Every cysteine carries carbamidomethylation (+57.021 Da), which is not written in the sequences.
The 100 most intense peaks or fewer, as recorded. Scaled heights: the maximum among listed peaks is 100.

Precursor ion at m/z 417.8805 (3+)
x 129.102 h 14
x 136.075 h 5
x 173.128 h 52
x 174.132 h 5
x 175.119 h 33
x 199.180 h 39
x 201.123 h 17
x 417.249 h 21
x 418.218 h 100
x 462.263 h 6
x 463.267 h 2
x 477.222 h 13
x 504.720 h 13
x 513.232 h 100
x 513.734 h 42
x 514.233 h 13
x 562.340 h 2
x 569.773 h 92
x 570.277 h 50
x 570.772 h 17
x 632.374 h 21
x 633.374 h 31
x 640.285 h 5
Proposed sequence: LLNRDYGMNR, probability 99%
PTMs: none; Elemental formula: C52H86N18O16S; Mass error: +0.5 ppm; Explained intensity: 58%; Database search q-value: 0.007; Species: Pseudomonas putida
Marked peaks: 175.119 = y1, 477.222 = y4, 640.285 = y5, 513.232 = y8²⁺, 569.773 = y9²⁺, 504.720 = y8-NH3²⁺, 199.180 = a2, 136.075 = immonium Y, 513.734 = y8²⁺ M+1, 514.233 = y8²⁺ M+2, 570.277 = y9²⁺ M+1

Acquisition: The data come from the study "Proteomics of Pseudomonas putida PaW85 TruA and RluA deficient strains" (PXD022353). Sampled organism(s): Pseudomonas putida KT2440. Sample conditions: strain: PaW85 (KT2440 isogenic); material: whole cells; genotype: wild type; medium: M9 glucose + casamino acids; time: mid-log phase. Protease used: trypsin. These spectra were measured on LTQ Orbitrap XL.